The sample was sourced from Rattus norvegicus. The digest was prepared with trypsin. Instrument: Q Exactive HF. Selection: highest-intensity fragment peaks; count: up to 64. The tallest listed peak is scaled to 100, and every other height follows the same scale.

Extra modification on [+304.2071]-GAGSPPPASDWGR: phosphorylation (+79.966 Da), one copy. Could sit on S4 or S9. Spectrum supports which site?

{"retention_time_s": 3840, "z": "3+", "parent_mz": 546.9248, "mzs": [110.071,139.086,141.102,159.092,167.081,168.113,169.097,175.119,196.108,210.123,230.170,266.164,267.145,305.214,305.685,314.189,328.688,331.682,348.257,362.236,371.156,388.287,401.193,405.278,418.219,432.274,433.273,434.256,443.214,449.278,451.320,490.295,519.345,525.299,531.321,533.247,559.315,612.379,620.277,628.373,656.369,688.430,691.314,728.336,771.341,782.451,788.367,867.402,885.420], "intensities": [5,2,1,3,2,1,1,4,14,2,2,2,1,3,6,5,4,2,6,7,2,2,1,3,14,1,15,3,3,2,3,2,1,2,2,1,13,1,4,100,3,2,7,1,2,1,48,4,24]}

Placement on S4 fits y6 at 691.314, y7 at 788.367 and y8 at 885.420; placement on S9 does not. The site is S4, and the peptide is written [+304.2071]-GAGS[+79.9663]PPPASDWGR.

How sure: secure
Matched peaks: internal PA-CO at 141.10 | imm(W) at 159.09 | internal PA at 169.10 | y1 at 175.12 | whole tag at 305.21 | b1 at 362.24 | internal PASD at 371.16 | y3-NH3 at 401.19 | a2 at 405.28 | y3 at 418.22 | b2 at 433.27 | y8 2+ at 443.21 | b3 at 490.30 | y4 at 533.25 | b4-H3PO4 at 559.32 | y5 at 620.28 | b5-H3PO4 at 656.37 | y6 at 691.31 | y7-NH3 at 771.34 | y7 at 788.37 | y8-H2O at 867.40 | y8 at 885.42